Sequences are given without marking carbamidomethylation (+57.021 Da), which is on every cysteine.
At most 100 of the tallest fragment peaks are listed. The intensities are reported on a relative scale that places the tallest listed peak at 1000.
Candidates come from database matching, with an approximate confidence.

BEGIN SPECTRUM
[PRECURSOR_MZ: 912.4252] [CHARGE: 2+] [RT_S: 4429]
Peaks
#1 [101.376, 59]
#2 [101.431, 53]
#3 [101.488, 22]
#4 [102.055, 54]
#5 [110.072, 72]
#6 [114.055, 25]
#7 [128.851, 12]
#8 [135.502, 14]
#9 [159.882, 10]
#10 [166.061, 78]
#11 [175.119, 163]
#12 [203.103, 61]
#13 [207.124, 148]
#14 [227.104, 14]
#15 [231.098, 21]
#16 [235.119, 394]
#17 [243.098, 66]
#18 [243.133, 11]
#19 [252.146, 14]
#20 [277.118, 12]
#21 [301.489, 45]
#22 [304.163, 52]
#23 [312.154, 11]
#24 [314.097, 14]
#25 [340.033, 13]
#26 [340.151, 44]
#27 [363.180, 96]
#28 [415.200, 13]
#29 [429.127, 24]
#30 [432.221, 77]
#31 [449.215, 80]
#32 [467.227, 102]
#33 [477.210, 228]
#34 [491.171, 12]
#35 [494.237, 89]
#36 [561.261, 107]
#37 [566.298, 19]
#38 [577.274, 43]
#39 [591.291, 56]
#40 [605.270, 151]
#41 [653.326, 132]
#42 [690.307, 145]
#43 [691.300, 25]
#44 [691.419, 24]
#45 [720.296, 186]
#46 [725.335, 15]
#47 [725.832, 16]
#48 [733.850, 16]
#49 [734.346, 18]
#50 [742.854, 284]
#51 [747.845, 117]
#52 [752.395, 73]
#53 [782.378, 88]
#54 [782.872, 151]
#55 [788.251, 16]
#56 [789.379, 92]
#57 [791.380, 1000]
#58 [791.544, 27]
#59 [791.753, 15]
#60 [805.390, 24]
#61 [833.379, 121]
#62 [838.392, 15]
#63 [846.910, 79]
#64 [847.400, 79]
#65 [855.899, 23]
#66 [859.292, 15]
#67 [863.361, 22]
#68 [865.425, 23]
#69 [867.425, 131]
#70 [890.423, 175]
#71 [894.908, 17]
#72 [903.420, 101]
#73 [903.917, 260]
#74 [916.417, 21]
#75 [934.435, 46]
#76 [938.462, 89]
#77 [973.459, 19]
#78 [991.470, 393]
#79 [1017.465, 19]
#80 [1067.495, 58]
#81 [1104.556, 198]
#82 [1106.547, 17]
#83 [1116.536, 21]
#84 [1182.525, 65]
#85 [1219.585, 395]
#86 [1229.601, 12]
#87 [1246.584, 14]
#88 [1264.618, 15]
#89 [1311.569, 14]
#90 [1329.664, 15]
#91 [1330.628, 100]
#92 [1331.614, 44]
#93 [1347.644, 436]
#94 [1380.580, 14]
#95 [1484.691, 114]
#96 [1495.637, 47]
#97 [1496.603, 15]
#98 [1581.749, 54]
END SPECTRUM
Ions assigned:
mz,ion
175.119,y1 +R
304.163,y2 +E
432.221,y3 +Q
561.261,y4 +E
690.307,y5 +E
789.379,y6 +V
890.423,y7 +T
991.470,y8 +T
1104.556,y9 +I
1219.585,y10 +D
1347.644,y11 +Q
1484.691,y12 +H
742.854,y12++
1581.749,y13 +P
791.380,y13++
855.899,y14++ +E
114.055,b1 +[+42.0106]-A
243.098,b2 +E
340.151,b3 +P
477.210,b4 +H
605.270,b5 +Q
720.296,b6 +D
833.379,b7 +I
934.435,b8 +T
973.459,y8-H2O
733.850,y12-H2O++
734.346,y12-NH3++
782.378,y13-H2O++
782.872,y13-NH3++
916.417,b8-H2O
1017.465,b9-H2O
1116.536,b10-H2O
312.154,a3
449.215,a4
577.274,a5
805.390,a7
903.420,parent-H2O++
903.917,parent-NH3++
203.103,internal-TT
207.124,internal-PH-CO
227.104,internal-EP
235.119,internal-PH
363.180,internal-PHQ
494.237,internal-HQDI
591.291,internal-PHQDI
102.055,imm(E)
110.072,imm(H)
Likeliest peptide: [+42.0106]-AEPHQDITTVEEQER
Assignment confidence: very strong, 99%
Modified residues: acetylation on the N-terminus | Theoretical neutral mass: 1822.8333 Da | Precursor mass error: +1.4 ppm | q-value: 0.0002 | Organism: Gallus gallus

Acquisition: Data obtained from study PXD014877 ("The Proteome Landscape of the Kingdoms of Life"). The proteins underwent trypsin digestion. These are HCD spectra acquired on Q Exactive.